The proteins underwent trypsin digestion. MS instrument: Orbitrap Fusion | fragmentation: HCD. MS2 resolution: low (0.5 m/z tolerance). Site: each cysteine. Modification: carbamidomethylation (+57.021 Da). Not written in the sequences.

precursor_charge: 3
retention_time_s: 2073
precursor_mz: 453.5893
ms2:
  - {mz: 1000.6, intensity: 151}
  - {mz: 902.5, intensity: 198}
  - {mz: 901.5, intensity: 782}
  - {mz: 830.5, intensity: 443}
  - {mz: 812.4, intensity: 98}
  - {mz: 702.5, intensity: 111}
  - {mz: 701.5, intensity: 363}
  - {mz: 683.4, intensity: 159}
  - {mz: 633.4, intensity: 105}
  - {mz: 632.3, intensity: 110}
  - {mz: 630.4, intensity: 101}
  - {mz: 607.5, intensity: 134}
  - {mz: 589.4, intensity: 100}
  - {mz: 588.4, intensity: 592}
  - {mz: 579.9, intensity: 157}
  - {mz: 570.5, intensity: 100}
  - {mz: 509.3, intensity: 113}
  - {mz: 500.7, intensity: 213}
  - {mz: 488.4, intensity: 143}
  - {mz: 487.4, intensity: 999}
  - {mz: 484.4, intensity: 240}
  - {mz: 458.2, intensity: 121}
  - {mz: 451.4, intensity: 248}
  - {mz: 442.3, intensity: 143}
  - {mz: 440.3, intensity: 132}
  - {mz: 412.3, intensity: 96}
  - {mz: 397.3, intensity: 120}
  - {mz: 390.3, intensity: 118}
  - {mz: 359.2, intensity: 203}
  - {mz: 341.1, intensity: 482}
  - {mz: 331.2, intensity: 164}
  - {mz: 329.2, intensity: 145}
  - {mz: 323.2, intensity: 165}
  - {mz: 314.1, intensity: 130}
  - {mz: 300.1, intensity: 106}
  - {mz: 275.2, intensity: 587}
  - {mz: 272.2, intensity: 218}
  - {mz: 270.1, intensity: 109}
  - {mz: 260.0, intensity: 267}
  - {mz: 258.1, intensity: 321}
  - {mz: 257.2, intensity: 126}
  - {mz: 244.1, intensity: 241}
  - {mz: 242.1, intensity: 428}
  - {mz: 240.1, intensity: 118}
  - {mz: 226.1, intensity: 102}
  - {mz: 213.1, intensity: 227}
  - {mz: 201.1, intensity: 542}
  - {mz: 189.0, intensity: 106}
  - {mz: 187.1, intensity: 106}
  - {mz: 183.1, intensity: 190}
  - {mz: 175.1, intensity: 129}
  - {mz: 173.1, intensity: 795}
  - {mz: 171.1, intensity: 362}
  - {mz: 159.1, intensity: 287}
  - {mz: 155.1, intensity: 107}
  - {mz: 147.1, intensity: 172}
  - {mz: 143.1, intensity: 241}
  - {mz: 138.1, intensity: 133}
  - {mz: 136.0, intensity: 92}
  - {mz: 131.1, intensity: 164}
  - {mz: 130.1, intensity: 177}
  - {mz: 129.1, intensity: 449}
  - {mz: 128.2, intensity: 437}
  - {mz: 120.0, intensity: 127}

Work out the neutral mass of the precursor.
From (m/z − 1.00728) × 3 we get 1357.746 Da.

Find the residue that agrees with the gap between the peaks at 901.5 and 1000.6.
They sit 99.1 apart, and that matches valine (V) (residue mass 99.1).

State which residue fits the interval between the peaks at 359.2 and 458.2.
Gap of 99.0 observed, consistent with residue mass 99.1 for valine (V).

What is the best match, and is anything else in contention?
VTSAVAELTPDKK (confident)

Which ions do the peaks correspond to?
{"487.4": "y(4)", "173.1": "a(2)", "901.5": "y(8)", "588.4": "y(5)", "275.2": "y(2)", "201.1": "b(2)", "341.1": "b(4)-H2O", "129.1": "y(1)-H2O", "830.5": "y(7)", "701.5": "y(6)", "451.4": "y(8)(2+)", "244.1": "y(4)(2+)", "500.7": "y(9)(2+)", "359.2": "b(4)", "902.5": "y(8)+i", "183.1": "b(2)-H2O", "147.1": "y(1)", "331.2": "a(4)", "579.9": "y(11)(2+)", "1000.6": "y(9)", "488.4": "y(4)+i", "138.1": "y(2)(2+)", "440.3": "b(5)-H2O", "257.2": "y(2)-H2O", "458.2": "b(5)", "390.3": "y(3)", "702.5": "y(6)+i", "270.1": "b(3)-H2O", "630.4": "y(12)(2+)", "589.4": "y(5)+i"}